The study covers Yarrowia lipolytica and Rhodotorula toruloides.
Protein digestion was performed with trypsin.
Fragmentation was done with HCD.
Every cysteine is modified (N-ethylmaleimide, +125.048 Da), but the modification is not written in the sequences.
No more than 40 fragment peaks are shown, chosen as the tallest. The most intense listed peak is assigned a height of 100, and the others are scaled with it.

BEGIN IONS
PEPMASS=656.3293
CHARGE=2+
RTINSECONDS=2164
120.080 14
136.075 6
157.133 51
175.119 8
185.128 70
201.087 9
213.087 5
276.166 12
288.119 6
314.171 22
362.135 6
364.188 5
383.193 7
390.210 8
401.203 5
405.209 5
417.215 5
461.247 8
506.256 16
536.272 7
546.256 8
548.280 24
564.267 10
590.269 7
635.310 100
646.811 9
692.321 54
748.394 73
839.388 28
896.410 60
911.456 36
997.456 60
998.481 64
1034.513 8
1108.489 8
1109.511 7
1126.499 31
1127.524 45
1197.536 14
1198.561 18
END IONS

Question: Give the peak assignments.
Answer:
- y1, 175.12
- y3, 390.21
- y4, 461.25
- y5, 548.28
- y6, 635.31
- y7, 748.39
- y8, 911.46
- y9, 998.48
- y10, 1127.52
- y11, 1198.56
- b2, 185.13
- b3, 314.17
- b4, 401.20
- b5, 564.27
- y10-H2O, 1109.51
- b4-H2O, 383.19
- b5-H2O, 546.26
- a2, 157.13
- a5, 536.27
- int AE, 201.09
- int AES, 288.12
- int SYI, 364.19
- immonium Y, 136.08

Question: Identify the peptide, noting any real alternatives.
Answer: LAESYISSASQR
Confidence: 0.99
Close rivals: nothing close
Further peaks fit a co-eluting peptide: LAETGFGETETR (2+, m/z 655.81): y2 276.17, y3 405.21, y4 506.26, y6 692.32, y7 839.39, y8 896.41, y9 997.46, y10 1126.50, y11 1197.54